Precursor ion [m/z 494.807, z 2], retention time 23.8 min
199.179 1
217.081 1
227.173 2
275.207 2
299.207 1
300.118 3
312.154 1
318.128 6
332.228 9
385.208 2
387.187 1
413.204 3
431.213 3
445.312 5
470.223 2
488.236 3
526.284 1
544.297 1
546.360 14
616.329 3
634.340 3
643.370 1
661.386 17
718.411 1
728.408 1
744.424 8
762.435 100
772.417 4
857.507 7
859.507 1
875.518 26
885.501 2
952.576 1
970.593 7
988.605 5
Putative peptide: LLTDTLGKK, 99%
Chemical formula: C44H81N11O14
Calculated monoisotopic mass: 987.5964 Da
Matched intensity: 86%
Bond coverage: 7 of 8
Species: Caulobacter vibrioides
Observed mass: 987.599 Da
Order not shown by the fragments: none
Fragment ions: 275.207 y2, 332.228 y3, 445.312 y4, 546.360 y5, 661.386 y6, 762.435 y7, 875.518 y8, 227.173 b2, 544.297 b5, 643.370 y6-H2O, 744.424 y7-H2O, 857.507 y8-H2O, 526.284 b5-H2O, 199.179 a2, 988.605 precursor, 217.081 int(TD), 299.207 int(LGK), 300.118 int(TDT-H2O), 318.128 int(TDT), 387.187 int(DTLG), 431.213 int(LTDT)

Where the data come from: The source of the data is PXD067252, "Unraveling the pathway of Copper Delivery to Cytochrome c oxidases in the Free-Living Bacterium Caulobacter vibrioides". The sample analysed here came from Caulobacter vibrioides NA1000. Sample details: strain: NA1000; material: whole cells. Digested with trypsin. The instrument was timsTOF Pro.